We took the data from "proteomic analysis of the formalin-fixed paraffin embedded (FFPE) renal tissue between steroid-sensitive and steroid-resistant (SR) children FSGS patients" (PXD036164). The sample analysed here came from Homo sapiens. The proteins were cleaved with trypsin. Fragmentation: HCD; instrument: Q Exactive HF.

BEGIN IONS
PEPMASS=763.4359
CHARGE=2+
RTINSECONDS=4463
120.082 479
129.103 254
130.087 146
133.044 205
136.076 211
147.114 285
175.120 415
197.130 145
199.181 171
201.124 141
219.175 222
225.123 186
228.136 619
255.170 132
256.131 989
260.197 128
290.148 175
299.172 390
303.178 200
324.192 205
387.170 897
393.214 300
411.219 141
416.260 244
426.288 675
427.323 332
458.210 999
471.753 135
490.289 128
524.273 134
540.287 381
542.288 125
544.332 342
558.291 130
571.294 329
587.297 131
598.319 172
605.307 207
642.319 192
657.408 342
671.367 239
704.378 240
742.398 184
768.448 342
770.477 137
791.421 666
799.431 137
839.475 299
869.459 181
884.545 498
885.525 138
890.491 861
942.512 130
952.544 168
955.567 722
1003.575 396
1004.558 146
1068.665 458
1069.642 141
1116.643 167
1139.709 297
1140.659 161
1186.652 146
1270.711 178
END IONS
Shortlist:
#1 (+27.99)-AGVMALANLLQIQR	very likely, 85%
Monoisotopic mass: 1524.8446 Da
Precursor error: +8.3 ppm
Intensity explained: 42%
Bond coverage: 10 of 13
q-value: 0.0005
Source protein: RNA transcription, translation and transport factor protein (RTRAF, Q9Y224)
Protein positions: 132-145
Species: Homo sapiens
Stretches of unproven order: A1-V3, L10-Q11
Peak identities: 175.120 [y1] | 228.136 [a3] | 256.131 [b3] | 299.172 [internal-LAN] | 303.178 [y2] | 387.170 [b4] | 416.260 [y3] | 458.210 [b5] | 571.294 [b6] | 642.319 [b7] | 657.408 [y5] | 770.477 [y6] | 869.459 [b9] | 884.545 [y7] | 955.567 [y8] | 1068.665 [y9] | 1139.709 [y10] | 1270.711 [y11]